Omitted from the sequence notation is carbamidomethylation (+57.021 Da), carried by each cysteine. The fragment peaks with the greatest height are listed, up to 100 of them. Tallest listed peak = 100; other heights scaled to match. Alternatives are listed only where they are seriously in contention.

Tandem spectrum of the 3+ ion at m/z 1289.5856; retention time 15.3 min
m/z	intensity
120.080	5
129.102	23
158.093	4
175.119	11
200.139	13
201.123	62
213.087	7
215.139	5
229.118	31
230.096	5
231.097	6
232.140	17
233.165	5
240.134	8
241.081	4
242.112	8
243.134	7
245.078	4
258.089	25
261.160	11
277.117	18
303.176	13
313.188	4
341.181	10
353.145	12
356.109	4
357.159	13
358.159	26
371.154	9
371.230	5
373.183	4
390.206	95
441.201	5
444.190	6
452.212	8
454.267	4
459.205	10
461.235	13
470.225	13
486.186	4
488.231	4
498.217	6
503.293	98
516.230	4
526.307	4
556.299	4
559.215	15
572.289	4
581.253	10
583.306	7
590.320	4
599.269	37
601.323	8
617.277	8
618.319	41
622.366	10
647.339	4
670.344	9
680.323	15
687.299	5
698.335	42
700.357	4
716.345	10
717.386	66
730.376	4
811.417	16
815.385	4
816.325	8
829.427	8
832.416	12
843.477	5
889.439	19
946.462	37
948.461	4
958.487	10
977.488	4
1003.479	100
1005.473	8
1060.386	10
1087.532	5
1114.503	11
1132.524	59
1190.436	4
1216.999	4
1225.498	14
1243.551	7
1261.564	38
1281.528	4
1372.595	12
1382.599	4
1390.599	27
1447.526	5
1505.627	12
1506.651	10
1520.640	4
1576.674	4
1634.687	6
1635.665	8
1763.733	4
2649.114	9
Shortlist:
#1 DLETGTVLFEIAKPCVSDQEEDEEEGGGDVDISAGR | high
Modified residues: only the fixed ones
Chemical formula: C160H252N42O67S
Theoretical neutral mass: 3865.7324 Da
Precursor error: +0.7 ppm
Intensity explained: 81%
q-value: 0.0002
Measured neutral mass: 3865.735 Da
Assigned peaks: {"175.119": "y1 +R", "232.140": "y2 +G", "303.176": "y3 +A", "390.206": "y4 +S", "503.293": "y5 +I", "618.319": "y6 +D", "717.386": "y7 +V", "832.416": "y8 +D", "889.439": "y9 +G", "946.462": "y10 +G", "1003.479": "y11 +G", "1132.524": "y12 +E", "1261.564": "y13 +E", "1390.599": "y14 +E", "1505.627": "y15 +D", "1634.687": "y16 +E", "1763.733": "y17 +E", "1225.498": "y23 2+", "2649.114": "y25 +AK", "229.118": "b2 +DL", "358.159": "b3 +E", "459.205": "b4 +T", "516.230": "b5 +G", "617.277": "b6 +T", "716.345": "b7 +V", "829.427": "b8 +L", "158.093": "y1-NH3", "373.183": "y4-NH3", "700.357": "y7-NH3", "815.385": "y8-NH3", "1114.503": "y12-H2O", "1243.551": "y13-H2O", "1372.595": "y14-H2O", "687.299": "y14-NH3 2+", "1216.999": "y23-NH3 2+", "441.201": "b4-H2O", "498.217": "b5-H2O", "599.269": "b6-H2O", "698.335": "b7-H2O", "811.417": "b8-H2O", "958.487": "b9-H2O", "1087.532": "b10-H2O", "201.123": "a2", "488.231": "a5", "200.139": "int. AK", "213.087": "int. ET-H2O", "215.139": "int. LE-CO", "230.096": "int. PC-CO", "231.097": "int. ET", "233.165": "int. LF-CO", "243.134": "int. LE", "245.078": "int. ED", "258.089": "int. PC", "261.160": "int. LF", "277.117": "int. FE", "357.159": "int. PCV", "371.230": "int. GTVL", "444.190": "int. PCVS", "461.235": "int. FEIA", "559.215": "int. PCVSD", "120.080": "immonium F"}

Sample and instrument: Protein cleavage by trypsin. Measurements were performed with Orbitrap Fusion Lumos as the instrument.